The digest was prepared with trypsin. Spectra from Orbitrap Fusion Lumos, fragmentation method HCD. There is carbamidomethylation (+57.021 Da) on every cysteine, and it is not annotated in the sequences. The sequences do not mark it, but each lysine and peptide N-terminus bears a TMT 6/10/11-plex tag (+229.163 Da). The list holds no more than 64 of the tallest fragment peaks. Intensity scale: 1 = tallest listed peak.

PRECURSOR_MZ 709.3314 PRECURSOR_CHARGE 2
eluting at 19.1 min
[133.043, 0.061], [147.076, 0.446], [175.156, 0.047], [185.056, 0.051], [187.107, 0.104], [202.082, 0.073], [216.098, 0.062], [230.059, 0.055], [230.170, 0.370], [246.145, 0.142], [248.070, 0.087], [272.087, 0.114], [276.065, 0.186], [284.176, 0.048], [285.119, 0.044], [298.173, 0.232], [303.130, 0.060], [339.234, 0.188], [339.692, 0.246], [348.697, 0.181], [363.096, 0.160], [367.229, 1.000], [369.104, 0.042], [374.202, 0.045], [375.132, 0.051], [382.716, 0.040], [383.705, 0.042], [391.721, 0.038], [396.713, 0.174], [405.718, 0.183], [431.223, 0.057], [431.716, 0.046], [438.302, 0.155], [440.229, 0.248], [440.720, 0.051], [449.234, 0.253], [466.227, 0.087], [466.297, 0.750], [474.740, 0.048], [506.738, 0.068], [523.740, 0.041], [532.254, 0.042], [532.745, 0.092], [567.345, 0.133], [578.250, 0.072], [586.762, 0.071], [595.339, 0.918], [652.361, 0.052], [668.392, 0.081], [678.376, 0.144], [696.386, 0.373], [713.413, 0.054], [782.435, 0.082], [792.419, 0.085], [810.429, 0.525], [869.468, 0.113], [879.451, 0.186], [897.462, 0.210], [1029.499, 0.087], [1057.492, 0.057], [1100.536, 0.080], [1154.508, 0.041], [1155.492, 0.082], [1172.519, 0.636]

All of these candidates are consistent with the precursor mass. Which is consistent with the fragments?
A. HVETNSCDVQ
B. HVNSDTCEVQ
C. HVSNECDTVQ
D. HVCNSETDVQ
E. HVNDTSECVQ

Best fit: A
Count the b and y ions that match: 13 for A, 6 for B, 6 for C, 7 for D and 7 for E.

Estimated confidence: 0.99
Peaks accounted for: 133.043 [C(cam) immonium], 147.076 [y1], 202.082 [int NS], 216.098 [int TN], 230.059 [int SC-18], 230.170 [cleaved tag], 246.145 [y2], 248.070 [int SC], 276.065 [int CD], 285.119 [int TNS-18], 303.130 [int TNS], 339.234 [a1], 363.096 [int SCD], 367.229 [b1], 375.132 [int CDV], 396.713 [b5-18(2+)], 405.718 [b5(2+)], 438.302 [a2], 440.229 [b6-18(2+)], 440.720 [b6-17(2+)], 449.234 [b6(2+)], 466.297 [b2], 567.345 [a3], 578.250 [b8-17(2+)], 586.762 [b8(2+)], 595.339 [b3], 668.392 [a4], 678.376 [b4-18], 696.386 [b4], 782.435 [a5], 792.419 [b5-18], 810.429 [b5], 869.468 [a6], 879.451 [b6-18], 897.462 [b6], 1029.499 [a7], 1057.492 [b7], 1154.508 [b8-18], 1155.492 [b8-17], 1172.519 [b8]